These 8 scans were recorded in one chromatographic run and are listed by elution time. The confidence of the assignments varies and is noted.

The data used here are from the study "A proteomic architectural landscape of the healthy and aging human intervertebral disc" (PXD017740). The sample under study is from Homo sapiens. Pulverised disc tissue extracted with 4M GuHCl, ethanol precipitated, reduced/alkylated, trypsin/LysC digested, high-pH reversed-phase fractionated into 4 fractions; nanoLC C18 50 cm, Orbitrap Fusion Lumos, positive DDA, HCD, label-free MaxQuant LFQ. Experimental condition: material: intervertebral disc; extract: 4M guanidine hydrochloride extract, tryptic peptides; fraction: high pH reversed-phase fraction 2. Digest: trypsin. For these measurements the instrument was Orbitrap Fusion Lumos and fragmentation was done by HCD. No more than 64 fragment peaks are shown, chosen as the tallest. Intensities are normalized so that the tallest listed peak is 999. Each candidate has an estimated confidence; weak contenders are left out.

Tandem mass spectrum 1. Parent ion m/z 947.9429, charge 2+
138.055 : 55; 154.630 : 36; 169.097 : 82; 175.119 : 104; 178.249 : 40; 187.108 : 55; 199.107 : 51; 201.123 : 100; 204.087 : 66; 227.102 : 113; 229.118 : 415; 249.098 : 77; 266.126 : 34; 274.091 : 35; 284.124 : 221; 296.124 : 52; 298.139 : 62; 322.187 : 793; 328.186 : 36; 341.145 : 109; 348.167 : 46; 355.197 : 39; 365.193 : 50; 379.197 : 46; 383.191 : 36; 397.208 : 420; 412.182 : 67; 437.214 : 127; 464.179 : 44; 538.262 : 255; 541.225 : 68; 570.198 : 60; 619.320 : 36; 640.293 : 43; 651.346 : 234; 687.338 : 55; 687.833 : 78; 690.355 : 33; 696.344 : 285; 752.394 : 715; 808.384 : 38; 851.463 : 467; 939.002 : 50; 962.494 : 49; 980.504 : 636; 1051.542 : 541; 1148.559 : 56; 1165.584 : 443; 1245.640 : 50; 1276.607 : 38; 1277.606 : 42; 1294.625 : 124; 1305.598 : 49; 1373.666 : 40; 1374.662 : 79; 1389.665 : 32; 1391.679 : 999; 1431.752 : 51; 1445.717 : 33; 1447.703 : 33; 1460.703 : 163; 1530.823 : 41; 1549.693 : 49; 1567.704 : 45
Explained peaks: none
Best match: no reliable match

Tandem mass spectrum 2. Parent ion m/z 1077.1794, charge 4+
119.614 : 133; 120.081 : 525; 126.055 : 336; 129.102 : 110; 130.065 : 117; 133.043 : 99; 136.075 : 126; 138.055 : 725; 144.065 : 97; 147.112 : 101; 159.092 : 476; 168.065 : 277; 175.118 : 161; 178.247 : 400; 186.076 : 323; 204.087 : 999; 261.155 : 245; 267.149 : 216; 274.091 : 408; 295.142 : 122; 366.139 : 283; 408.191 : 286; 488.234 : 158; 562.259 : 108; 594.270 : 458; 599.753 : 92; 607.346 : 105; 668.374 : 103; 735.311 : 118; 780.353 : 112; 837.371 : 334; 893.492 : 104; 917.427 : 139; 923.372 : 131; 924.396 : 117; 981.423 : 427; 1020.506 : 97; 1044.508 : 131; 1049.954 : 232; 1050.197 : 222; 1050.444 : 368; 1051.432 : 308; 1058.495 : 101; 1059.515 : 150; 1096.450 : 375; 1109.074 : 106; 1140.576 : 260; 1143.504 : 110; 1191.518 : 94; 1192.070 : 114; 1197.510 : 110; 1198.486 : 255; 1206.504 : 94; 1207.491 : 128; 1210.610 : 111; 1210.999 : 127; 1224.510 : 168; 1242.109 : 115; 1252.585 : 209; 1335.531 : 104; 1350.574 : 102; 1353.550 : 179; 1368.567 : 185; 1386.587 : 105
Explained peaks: y1 +K 147.112 | y2 +N 261.155 | y3 +M[+15.9949] 408.191 | y4 +W 594.270 | y5 +W 780.353 | y6 +G 837.371 | y7 +S 924.396 | y8 +G 981.423 | y9 +D 1096.450 | y10 +Q 1224.510 | y11 +E 1353.550 | b2 +FF 295.142 | b6 735.311 | b8 +GM 923.372 | b9 +Q 1051.432 | b10 +F 1198.486 | b10^2 599.753 | b12 +ST 1386.587 | b20^2 1210.999 | y1-18 129.102 | y8-64 917.427 | y10-18 1206.504 | y10-17 1207.491 | y11-18 1335.531 | b12-18 1368.567 | a2 267.149 | imm F 120.081 | imm C(cam) 133.043 | imm W 159.092
Best match: FFTSHN[+0.9840]GMQFSTWDNDNDKFEGNC[+57.0215]AEQDGSGWWM[+15.9949]NK via the M+1 peak
Certainty: tentative
Lower-ranked matches: FFTSHN[+0.9840]GMQFSTWDNDNDKFEGN[+0.9840]C[+57.0215]AEQDGSGWWM[+15.9949]NK (speculative)
Deamidation and a 13C precursor both add about 1 Da.

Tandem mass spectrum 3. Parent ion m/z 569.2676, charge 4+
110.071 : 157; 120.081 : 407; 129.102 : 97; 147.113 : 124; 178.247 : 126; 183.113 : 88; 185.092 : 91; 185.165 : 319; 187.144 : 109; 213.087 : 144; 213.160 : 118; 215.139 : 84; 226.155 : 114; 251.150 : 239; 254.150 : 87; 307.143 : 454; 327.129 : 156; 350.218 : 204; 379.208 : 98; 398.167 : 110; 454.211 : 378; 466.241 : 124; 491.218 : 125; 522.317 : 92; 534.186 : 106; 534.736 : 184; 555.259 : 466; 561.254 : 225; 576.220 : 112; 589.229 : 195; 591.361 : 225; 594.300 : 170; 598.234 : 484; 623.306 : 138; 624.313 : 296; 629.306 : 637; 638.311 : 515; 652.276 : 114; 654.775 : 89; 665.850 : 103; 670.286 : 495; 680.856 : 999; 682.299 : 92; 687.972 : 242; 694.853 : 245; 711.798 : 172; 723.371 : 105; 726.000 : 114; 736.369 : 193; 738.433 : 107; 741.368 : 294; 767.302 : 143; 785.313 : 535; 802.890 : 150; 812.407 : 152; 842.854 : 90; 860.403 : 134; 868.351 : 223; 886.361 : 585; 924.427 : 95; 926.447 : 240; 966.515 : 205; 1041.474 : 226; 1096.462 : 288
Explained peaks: none
Best match: no reliable match

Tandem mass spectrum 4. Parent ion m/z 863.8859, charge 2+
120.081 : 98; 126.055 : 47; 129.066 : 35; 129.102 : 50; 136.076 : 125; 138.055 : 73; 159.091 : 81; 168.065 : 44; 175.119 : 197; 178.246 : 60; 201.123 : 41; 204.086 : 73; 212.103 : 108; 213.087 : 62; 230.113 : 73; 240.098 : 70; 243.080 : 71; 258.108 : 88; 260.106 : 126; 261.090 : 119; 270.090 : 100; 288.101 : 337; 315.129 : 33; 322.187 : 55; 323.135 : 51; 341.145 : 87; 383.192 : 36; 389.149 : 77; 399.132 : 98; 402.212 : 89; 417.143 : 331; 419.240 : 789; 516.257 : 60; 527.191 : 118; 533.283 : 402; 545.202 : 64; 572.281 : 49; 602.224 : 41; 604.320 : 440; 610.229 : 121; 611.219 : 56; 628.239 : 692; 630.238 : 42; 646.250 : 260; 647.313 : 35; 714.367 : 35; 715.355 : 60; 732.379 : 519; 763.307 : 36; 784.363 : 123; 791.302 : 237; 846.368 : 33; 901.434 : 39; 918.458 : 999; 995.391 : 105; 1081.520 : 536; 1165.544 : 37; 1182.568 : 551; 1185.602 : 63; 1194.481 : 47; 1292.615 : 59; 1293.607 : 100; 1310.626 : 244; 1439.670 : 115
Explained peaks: y1 +R 175.119 | y2 +F 322.187 | y3 +P 419.240 | y4 +N 533.283 | y5 +A 604.320 | y6 +Q 732.379 | y7 +W 918.458 | y8 +Y 1081.520 | y9 +T 1182.568 | y10 +Q 1310.626 | y11 +E 1439.670 | b2 +[+27.9949]-QM 288.101 | b3 +E 417.143 | b4 +Q 545.202 | b5 +T 646.250 | b7 +YW 995.391 | b9 +QA 1194.481 | y3-17 402.212 | y4-17 516.257 | y6-17 715.355 | y7-17 901.434 | y9-17 1165.544 | y10-18 1292.615 | y10-17 1293.607 | b2-18 270.090 | b3-18 399.132 | b4-18 527.191 | b5-18 628.239 | b6-18 791.302 | a1 129.066 | a2 260.106 | a3 389.149 | internal-NP 212.103 | internal-QT 230.113 | internal-EQ-18 240.098 | internal-ME-18 243.080 | internal-EQ 258.108 | internal-ME 261.090 | imm F 120.081 | imm Y 136.076 | imm W 159.091
Best match: [+27.9949]-QMEQTYWQANPFR
Certainty: good
Lower-ranked matches: none found
Organism: Homo sapiens; Order taken from the database: Q1-M2

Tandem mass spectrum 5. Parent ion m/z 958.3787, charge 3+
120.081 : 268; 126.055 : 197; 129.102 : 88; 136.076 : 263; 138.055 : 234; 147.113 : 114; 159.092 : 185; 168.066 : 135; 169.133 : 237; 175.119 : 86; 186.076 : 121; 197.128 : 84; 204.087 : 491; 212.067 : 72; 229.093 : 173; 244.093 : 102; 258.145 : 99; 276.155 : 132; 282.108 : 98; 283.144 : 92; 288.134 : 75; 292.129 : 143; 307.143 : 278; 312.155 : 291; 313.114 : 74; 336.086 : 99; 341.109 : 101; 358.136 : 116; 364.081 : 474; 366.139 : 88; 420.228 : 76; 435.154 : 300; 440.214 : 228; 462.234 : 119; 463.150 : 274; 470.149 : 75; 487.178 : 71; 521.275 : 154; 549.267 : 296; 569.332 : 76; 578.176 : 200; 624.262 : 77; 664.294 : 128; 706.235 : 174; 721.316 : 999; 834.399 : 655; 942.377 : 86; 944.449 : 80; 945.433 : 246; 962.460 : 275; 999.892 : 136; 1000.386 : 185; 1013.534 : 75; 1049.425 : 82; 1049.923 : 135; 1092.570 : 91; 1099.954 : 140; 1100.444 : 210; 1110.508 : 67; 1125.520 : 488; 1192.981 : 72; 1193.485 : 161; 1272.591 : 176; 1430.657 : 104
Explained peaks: y1 +K 147.113 | y2 +C[+57.0215] 307.143 | y3 +I 420.228 | y4 +T 521.275 | y16^2 1000.386 | y17^2 +V 1049.923 | y18^2 +T 1100.444 | y19^2 +W 1193.485 | b2 +NN 229.093 | b3 +E 358.136 | b4 +E 487.178 | y1-18 129.102 | b2-17 212.067 | b3-17 341.109 | b4-17 470.149 | imm W 159.092
Best match: NNEEWTVDSC[+57.0215]TEC[+57.0215]HC[+57.0215]Q[+0.9840]NSVTIC[+57.0215]K via the M+1 peak
Certainty: good
Lower-ranked matches: none found
Organism: Homo sapiens; Order taken from the database: D8-V19

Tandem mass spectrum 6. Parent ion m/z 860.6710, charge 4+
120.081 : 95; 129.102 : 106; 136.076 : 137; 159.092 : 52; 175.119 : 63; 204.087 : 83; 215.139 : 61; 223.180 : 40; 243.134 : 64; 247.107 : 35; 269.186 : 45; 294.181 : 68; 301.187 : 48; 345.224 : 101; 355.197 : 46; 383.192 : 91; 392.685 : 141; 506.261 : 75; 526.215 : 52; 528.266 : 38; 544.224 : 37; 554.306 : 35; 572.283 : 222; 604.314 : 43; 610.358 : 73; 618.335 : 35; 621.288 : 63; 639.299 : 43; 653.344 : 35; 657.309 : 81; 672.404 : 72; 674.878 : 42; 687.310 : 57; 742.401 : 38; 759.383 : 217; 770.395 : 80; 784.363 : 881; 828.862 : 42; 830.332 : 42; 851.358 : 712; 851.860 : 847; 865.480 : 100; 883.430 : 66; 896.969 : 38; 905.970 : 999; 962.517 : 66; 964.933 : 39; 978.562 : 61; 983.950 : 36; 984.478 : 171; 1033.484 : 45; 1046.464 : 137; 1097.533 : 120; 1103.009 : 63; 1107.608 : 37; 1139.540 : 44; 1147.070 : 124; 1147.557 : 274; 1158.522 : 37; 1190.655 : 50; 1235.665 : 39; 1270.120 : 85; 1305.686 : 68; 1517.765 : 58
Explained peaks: y1 +R 175.119 | y4 +SYF 572.283 | y5 +D 687.310 | y6 +P 784.363 | y6^2 392.685 | y7 +V 883.430 | y8 +T 984.478 | y15^2 964.933 | y16^2 +Y 1046.464 | y17^2 +L 1103.009 | b6 610.358 | b9 +PSA 865.480 | b10 +L 978.562 | b11 +E 1107.608 | b11^2 554.306 | b12 +Q 1235.665 | b12^2 618.335 | b13^2 +L 674.878 | b19^2 1097.533 | b20^2 +V 1147.070 | y18-17^2 1158.522 | b22-18^2 1270.120 | internal-GLPS 355.197 | internal-PDGL 383.192 | imm F 120.081 | imm Y 136.076
Best match: KVPDGLPSALEQLYMEH[+57.0215]NNVYTVPDSYFR
Certainty: tentative
Lower-ranked matches: KVPDGLPSALEQLYM[+57.0215]EHNNVYTVPDSYFR (speculative); KVPDGLPSALEQLYME[+57.0215]HNNVYTVPDSYFR (speculative)
The peaks do not settle the modification site.

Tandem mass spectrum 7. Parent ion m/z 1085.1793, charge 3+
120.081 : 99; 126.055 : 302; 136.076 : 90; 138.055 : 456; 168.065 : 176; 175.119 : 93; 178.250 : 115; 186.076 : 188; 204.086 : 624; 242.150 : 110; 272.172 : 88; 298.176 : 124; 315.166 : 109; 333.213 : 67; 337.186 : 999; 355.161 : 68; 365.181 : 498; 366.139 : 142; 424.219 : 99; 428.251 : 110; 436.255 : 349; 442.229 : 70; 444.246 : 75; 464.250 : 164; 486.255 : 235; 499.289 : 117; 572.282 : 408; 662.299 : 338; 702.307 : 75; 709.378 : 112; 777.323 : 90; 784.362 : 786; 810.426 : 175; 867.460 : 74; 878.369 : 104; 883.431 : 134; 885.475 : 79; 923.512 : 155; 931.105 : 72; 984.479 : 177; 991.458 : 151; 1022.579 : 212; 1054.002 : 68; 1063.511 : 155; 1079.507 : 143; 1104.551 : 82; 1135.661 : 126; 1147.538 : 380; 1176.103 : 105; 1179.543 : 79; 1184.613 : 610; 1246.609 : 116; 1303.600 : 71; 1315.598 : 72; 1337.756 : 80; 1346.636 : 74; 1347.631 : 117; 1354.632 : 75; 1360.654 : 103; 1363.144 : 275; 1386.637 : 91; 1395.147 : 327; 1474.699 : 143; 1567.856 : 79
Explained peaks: none
Best match: no reliable match

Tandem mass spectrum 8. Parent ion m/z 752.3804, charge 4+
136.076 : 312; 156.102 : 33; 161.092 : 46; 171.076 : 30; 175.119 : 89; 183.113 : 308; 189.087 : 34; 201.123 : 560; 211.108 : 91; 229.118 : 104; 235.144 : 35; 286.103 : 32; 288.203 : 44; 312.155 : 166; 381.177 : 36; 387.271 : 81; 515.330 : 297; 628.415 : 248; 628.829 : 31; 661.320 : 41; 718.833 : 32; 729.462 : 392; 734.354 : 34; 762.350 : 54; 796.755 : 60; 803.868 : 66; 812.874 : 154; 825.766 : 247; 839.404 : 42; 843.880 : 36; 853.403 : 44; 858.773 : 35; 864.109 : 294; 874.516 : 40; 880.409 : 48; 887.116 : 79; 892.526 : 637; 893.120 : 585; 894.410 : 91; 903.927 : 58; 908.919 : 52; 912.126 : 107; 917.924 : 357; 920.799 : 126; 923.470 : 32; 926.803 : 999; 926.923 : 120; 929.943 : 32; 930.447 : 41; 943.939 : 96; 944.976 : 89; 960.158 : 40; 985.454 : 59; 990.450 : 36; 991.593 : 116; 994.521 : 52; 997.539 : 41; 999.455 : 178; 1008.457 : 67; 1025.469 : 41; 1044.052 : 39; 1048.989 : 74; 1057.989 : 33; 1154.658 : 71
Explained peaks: y1 +R 175.119 | y2 +L 288.203 | y3 +V 387.271 | y4 +Q 515.330 | y5 +I 628.415 | y6 +T 729.462 | y7 +Y 892.526 | y8 +V 991.593 | y9 +Y 1154.658 | y16^2 923.470 | b2 +EV 229.118 | y7-18 874.516 | b2-18 211.108 | b3-18 312.155 | a2 201.123 | imm Y 136.076
Best match: EVTSDSGSIVVSGLTPGVEYVYTIQVLR + a potassium ion in place of a proton (+37.956 Da) (site open)
Certainty: tentative
Lower-ranked matches: none found